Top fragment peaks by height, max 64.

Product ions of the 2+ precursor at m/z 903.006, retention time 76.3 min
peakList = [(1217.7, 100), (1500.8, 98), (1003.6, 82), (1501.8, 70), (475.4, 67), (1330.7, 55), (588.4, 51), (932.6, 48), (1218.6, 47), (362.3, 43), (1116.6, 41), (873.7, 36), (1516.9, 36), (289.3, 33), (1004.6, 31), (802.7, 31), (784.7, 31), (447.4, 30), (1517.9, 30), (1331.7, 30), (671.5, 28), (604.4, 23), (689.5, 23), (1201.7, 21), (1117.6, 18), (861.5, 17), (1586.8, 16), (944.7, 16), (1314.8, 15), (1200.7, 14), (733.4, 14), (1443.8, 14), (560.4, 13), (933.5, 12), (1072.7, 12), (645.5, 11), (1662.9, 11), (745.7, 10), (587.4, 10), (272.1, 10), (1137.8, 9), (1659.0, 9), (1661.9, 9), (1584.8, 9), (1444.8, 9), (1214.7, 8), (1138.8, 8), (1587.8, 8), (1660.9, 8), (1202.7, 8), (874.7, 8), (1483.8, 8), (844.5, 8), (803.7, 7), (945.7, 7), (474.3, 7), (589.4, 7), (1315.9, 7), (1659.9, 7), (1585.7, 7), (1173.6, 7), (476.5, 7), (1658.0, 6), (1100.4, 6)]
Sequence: (+304.21)-GLITIAAQELSDNR (0.99)
Molecular formula: C70[13C]7H133N22[15N]O26
Theoretical neutral mass: 1803.9997 Da
Bond coverage: 11 of 13
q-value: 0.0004
Neutral mass: 1803.997 Da
Labelled peaks: 289.3 (y2), 604.4 (y5), 733.4 (y6), 861.5 (y7), 932.6 (y8), 1003.6 (y9), 1116.6 (y10), 1217.7 (y11), 1330.7 (y12), 1443.8 (y13), 362.3 (b1), 475.4 (b2), 588.4 (b3), 689.5 (b4), 802.7 (b5), 873.7 (b6), 944.7 (b7), 1072.7 (b8), 1201.7 (b9), 1314.8 (b10), 1516.9 (b12), 272.1 (y2-17), 474.3 (y4-17), 587.4 (y5-17), 844.5 (y7-17), 1200.7 (y11-17), 671.5 (b4-18), 784.7 (b5-18), 447.4 (a2), 560.4 (a3), 476.5 (b2+i), 589.4 (b3+i), 803.7 (b5+i), 874.7 (b6+i), 933.5 (y8+i), 945.7 (b7+i), 1004.6 (y9+i), 1117.6 (y10+i), 1202.7 (b9+i), 1218.6 (y11+i), 1315.9 (b10+i), 1331.7 (y12+i), 1444.8 (y13+i), 1517.9 (b12+i)

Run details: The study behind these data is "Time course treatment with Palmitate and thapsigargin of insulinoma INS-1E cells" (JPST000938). The sample was sourced from Rattus rattus. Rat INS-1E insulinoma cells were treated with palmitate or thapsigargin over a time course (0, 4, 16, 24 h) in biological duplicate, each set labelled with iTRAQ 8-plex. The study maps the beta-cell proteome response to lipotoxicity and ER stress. The digestion used trypsin. Acquisition details: instrument LTQ Orbitrap Velos, fragmentation CID. Fragment m/z values are accurate only to about 0.5.